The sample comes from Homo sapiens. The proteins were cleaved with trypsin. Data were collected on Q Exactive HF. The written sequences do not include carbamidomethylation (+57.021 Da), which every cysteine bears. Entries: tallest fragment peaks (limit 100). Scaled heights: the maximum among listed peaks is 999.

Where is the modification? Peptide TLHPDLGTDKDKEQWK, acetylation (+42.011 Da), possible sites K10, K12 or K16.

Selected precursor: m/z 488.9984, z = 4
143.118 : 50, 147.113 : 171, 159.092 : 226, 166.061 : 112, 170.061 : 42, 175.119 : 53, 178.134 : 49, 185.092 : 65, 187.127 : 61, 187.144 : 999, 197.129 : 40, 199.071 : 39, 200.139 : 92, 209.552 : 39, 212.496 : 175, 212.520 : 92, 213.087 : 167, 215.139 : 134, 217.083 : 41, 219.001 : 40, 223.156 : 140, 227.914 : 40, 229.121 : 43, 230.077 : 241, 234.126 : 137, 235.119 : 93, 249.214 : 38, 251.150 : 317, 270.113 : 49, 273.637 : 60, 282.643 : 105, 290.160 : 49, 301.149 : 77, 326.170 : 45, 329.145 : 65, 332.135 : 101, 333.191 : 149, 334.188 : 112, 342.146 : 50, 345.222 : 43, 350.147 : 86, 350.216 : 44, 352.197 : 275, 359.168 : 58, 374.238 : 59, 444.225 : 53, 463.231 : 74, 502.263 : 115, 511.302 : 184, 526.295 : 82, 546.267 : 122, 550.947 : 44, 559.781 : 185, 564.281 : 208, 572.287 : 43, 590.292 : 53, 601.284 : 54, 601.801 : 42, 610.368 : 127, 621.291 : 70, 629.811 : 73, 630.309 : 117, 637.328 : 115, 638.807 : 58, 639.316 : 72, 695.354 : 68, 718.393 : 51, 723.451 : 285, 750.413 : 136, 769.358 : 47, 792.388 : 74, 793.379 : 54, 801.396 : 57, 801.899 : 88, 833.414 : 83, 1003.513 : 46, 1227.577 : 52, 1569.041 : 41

It is on K10, making the peptide TLHPDLGTDK(ac)DKEQWK. It is K10, and not K12, that fits y5 at 718.393 and y6 at 833.414. Ion evidence (y1 at 147.113, y2 at 333.191 and y6 at 833.414) fits K10, not K16.

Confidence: 98%
Explained peaks: [(147.113, "y1"), (333.191, "y2"), (590.292, "y4"), (718.393, "y5"), (833.414, "y6"), (1003.513, "y7"), (502.263, "y7++"), (559.781, "y8++"), (638.807, "y10++"), (695.354, "y11++"), (801.396, "y13++"), (215.139, "b2"), (352.197, "b3"), (564.281, "b5"), (282.643, "b5++"), (444.225, "y3-NH3"), (572.287, "y4-H2O"), (629.811, "y10-H2O++"), (630.309, "y10-NH3++"), (792.388, "y13-H2O++"), (197.129, "b2-H2O"), (334.188, "b3-H2O"), (546.267, "b5-H2O"), (273.637, "b5-H2O++"), (801.899, "b14-H2O++"), (187.144, "a2"), (185.092, "int(PD-CO)"), (199.071, "int(TD-H2O)"), (213.087, "int(PD)"), (217.083, "int(TD)"), (223.156, "int(LH-CO)"), (235.119, "int(HP)"), (251.150, "int(LH)"), (326.170, "int(PDL)"), (350.147, "int(HPD)"), (463.231, "int(LHPD)"), (143.118, "imm(K(ac))"), (159.092, "imm(W)")]